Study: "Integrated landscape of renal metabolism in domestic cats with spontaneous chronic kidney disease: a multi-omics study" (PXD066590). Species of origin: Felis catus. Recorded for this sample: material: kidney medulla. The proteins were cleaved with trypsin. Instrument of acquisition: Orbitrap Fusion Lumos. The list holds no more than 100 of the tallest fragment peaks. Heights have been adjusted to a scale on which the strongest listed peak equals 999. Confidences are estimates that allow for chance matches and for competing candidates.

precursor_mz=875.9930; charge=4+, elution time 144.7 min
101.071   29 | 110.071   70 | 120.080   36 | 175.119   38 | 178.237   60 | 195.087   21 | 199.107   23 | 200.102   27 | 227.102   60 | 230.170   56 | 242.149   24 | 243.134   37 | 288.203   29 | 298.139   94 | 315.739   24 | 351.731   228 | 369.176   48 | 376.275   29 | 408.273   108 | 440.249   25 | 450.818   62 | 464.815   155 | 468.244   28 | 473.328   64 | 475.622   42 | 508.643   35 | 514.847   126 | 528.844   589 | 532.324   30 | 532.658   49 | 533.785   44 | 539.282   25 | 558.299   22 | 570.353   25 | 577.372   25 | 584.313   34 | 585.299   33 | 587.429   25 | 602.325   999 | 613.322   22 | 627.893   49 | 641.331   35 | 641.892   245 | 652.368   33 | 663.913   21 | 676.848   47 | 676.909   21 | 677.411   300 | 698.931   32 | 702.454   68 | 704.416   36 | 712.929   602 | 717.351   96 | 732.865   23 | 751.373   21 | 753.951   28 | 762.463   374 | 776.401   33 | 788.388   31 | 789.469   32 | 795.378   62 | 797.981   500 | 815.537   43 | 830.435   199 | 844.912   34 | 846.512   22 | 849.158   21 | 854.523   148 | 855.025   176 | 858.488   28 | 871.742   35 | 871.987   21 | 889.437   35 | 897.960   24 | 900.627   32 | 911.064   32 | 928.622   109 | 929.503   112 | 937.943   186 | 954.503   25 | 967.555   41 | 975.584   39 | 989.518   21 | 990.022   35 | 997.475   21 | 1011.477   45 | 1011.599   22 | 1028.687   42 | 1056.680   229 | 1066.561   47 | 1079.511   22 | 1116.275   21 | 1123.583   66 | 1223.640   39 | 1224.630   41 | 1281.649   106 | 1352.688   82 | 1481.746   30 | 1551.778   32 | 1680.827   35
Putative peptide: [TMT6plex]-K[TMT6plex]DLLQPEAAVALLEAQAGTGHVIDPATSAR (prob. 99%)
Chemical formula: C148[13C]8H260N40[15N]2O48 | Monoisotopic mass: 3499.9404 Da | Mass error: +0.7 ppm | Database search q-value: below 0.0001 | From protein: Plectin (PYGM, A0ABI7VTX6)
Labelled peaks: imm Q = 101.07, imm H = 110.07, y1 = 175.12, int(GH) = 195.09, int(PE-CO) = 199.11, int(AQ) = 200.10, int(PE) = 227.10, intact tag = 230.17, int(LQ) = 242.15, int(LE) = 243.13, int(PEA) = 298.14, b2++ = 351.73, int(PEAA) = 369.18, b3++ = 408.27, b4++ = 464.82, int(LQPE) = 468.24, b5++ = 528.84, y10++ = 533.79, int(PEAAVA) = 539.28, b6++ = 577.37, y6-H2O = 584.31, y6-NH3 = 585.30, b1 = 587.43, y6 = 602.33, y13++ = 641.33, b7++ = 641.89, y14++ = 676.85, b8++ = 677.41, b2 = 702.45, b9-NH3++ = 704.42, b9++ = 712.93, y7 = 717.35, b10-NH3++ = 753.95, b10++ = 762.46, y16++ = 776.40, b11-NH3++ = 789.47, b11++ = 797.98, b3 = 815.54, y8 = 830.44, b12++ = 854.52, b12++ M+1 = 855.03, precursor-NH3++++ = 871.74, precursor-NH3++++ M+1 = 871.99, a4 = 900.63, b13++ = 911.06, b4 = 928.62, y9 = 929.50, b14++ = 975.58, y20++ = 989.52, y20++ M+1 = 990.02, a5 = 1028.69, b5 = 1056.68, y10 = 1066.56, y11 = 1123.58, y12 = 1224.63, y13 = 1281.65, y14 = 1352.69, y16 = 1551.78, y17 = 1680.83